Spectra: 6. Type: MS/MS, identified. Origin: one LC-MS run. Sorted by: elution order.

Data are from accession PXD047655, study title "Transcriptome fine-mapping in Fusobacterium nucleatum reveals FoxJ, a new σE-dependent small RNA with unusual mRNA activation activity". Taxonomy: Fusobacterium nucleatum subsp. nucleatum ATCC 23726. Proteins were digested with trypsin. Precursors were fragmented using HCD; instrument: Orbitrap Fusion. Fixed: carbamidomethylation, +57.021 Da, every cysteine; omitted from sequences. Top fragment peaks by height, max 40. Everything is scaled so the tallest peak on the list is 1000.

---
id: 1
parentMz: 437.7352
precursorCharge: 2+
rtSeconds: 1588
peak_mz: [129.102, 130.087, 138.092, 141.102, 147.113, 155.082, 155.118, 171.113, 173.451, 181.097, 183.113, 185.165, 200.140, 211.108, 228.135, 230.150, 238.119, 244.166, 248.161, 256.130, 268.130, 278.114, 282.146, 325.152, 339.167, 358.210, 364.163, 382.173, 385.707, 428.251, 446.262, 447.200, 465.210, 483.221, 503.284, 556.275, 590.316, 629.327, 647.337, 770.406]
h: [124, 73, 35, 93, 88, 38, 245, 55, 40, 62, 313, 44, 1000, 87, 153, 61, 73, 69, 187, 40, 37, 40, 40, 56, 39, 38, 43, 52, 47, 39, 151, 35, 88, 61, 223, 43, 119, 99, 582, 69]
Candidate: NLGSGPTTK
Confidence: 0.99
Calculated monoisotopic mass: 873.4556 Da | Source protein: Autotransporter beta-domain protein (HMPREF0397_0697, D5RBW2) | Precursor neutral mass: 873.456 Da
Ions assigned: 200.140 -> a_2, 647.337 -> y_7, 503.284 -> y_5, 248.161 -> y_2, 228.135 -> b_2, 446.262 -> y_4, 129.102 -> y_1-H2O, 590.316 -> y_6, 629.327 -> y_7-H2O, 147.113 -> y_1, 211.108 -> b_2-NH3, 238.119 -> GPT-H2O internal, 130.087 -> y_1-NH3, 230.150 -> y_2-H2O, 171.113 -> LG internal, 256.130 -> GPT internal, 428.251 -> y_4-H2O, 155.082 -> GP internal, 268.130 -> b_3-NH3

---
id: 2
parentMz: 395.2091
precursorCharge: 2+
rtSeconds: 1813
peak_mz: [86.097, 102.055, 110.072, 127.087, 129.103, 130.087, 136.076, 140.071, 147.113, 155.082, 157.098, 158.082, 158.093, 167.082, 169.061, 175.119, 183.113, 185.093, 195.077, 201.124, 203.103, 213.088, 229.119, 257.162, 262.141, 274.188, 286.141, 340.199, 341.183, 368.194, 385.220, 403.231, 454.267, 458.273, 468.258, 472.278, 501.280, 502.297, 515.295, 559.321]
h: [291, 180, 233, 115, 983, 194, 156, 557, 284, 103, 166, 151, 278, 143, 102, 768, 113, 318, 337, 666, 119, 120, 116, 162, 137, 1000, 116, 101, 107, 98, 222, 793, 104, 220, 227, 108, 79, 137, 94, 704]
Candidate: ETGVEVR
Confidence: 0.99
Calculated monoisotopic mass: 788.4028 Da | Source protein: ABC transporter, substrate-binding protein (HMPREF0397_1686, D5REQ1) | Precursor neutral mass: 788.404 Da
Ions assigned: 274.188 -> y_2, 129.103 -> GV-CO internal, 403.231 -> y_3, 175.119 -> y_1, 559.321 -> y_5, 201.124 -> VE-CO internal, 158.093 -> y_1-NH3, 385.220 -> y_3-H2O, 102.055 -> a_1, 157.098 -> GV internal, 257.162 -> y_2-NH3, 502.297 -> y_4, 213.088 -> b_2-H2O, 203.103 -> a_2, 229.119 -> VE internal, 286.141 -> GVE internal

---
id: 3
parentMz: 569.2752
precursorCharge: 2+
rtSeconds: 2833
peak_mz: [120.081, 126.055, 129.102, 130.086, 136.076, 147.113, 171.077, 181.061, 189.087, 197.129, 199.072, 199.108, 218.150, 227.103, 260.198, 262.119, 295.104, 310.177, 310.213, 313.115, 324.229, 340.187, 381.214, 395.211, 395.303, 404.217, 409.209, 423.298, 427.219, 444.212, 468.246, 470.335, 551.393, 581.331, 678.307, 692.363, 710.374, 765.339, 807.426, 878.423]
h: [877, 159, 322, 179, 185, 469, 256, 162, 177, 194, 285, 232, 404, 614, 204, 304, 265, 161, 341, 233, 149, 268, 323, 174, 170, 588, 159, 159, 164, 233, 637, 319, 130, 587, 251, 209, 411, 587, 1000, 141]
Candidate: ESNPELSYAK
Confidence: 0.99
Calculated monoisotopic mass: 1136.5350 Da | Source protein: UDP-N-acetylmuramate--L-alanine ligase (murC, Q8RDQ2) | Precursor neutral mass: 1136.536 Da
Ions assigned: 807.426 -> y_7, 468.246 -> y_4, 227.103 -> PE internal, 404.217 -> y_7²⁺, 581.331 -> y_5, 147.113 -> y_1, 710.374 -> y_6, 218.150 -> y_2, 381.214 -> y_3, 129.102 -> y_1-H2O, 199.072 -> b_2-H2O, 340.187 -> PEL internal, 313.115 -> b_3-H2O, 199.108 -> PE-CO internal, 692.363 -> y_6-H2O, 136.076 -> Imm-Y, 130.086 -> y_1-NH3, 189.087 -> a_2, 395.211 -> y_7-H2O²⁺, 427.219 -> PELS internal
Apparently also in the isolation window: GGFLSSGDNASK, charge 2, m/z 570.27; its peaks: 262.119 -> b_3, 678.307 -> y_7, 765.339 -> y_8, 878.423 -> y_9

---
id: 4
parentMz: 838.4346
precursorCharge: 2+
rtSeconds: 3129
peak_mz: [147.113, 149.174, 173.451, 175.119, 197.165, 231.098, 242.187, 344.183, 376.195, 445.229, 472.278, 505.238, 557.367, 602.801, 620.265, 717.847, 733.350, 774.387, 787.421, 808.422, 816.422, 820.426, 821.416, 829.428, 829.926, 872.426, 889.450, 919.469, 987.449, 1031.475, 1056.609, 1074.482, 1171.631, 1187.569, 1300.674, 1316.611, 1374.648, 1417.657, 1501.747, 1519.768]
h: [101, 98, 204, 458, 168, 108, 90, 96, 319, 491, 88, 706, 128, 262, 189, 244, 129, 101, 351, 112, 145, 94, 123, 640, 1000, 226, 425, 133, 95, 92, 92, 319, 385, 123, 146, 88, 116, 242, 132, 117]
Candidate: KITEISDLRDESNR
Confidence: 0.99
Calculated monoisotopic mass: 1674.8537 Da | Source protein: DNA gyrase subunit A (gyrA, D5RE79) | Precursor neutral mass: 1674.855 Da
Ions assigned: 829.926 -> prec-NH3²⁺, 505.238 -> y_4, 829.428 -> prec-H2O²⁺, 445.229 -> y_7²⁺, 175.119 -> y_1, 889.450 -> y_7, 1171.631 -> b_10, 787.421 -> b_7, 1074.482 -> y_9-NH3, 376.195 -> y_3, 602.801 -> y_10²⁺, 717.847 -> y_12²⁺, 1417.657 -> y_12-NH3, 872.426 -> y_7-NH3, 620.265 -> y_5, 1300.674 -> b_11, 1501.747 -> b_13, 1187.569 -> y_10-NH3, 231.098 -> TE internal, 774.387 -> y_13²⁺, 344.183 -> ITE internal, 987.449 -> y_8-NH3, 1056.609 -> b_9, 242.187 -> b_2, 472.278 -> b_4, 1316.611 -> y_11-NH3

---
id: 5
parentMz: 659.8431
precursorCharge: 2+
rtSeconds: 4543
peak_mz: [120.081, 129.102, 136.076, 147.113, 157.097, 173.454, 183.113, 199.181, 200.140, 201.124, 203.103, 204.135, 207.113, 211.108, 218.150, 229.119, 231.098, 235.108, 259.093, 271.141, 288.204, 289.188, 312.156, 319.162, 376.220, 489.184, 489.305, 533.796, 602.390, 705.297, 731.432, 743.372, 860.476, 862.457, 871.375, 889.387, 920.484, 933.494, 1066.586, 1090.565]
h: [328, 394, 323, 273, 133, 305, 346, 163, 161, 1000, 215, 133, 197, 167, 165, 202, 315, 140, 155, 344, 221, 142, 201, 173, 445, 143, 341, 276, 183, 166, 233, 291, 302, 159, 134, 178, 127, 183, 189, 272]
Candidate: EVTEEEIISAAK
Confidence: 0.99
Calculated monoisotopic mass: 1317.6664 Da | Source protein: ABC transporter, ATP-binding protein (lmrA, D5RAK7) | Precursor neutral mass: 1317.672 Da
Ions assigned: 201.124 -> a_2, 376.220 -> y_4, 129.102 -> y_1-H2O, 489.305 -> y_5, 860.476 -> y_8, 147.113 -> y_1, 1090.565 -> y_10, 731.432 -> y_7, 229.119 -> b_2, 312.156 -> b_3-H2O, 602.390 -> y_6, 211.108 -> b_2-H2O, 218.150 -> y_2, 200.140 -> y_2-H2O, 489.184 -> TEEE internal, 289.188 -> y_3

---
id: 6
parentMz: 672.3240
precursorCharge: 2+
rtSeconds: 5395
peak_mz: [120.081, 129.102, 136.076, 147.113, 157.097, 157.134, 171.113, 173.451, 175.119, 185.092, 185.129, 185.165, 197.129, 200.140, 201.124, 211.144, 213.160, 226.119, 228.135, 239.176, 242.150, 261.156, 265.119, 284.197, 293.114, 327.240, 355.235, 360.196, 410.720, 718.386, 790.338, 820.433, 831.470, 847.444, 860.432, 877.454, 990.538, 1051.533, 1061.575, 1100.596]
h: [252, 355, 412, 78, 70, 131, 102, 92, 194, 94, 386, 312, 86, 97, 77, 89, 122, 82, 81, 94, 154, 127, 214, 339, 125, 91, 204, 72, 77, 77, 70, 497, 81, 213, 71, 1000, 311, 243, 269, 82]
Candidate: YEGFGTTLWNR
Confidence: 0.90
Calculated monoisotopic mass: 1342.6306 Da | Source protein: Uncharacterized protein (HMPREF0397_0939, D5RCK4) | Precursor neutral mass: 1342.633 Da
Ions assigned: 136.076 -> Imm-Y, 120.081 -> Imm-F, 1051.533 -> y_9, 265.119 -> a_2, 847.444 -> y_7, 175.119 -> y_1, 293.114 -> b_2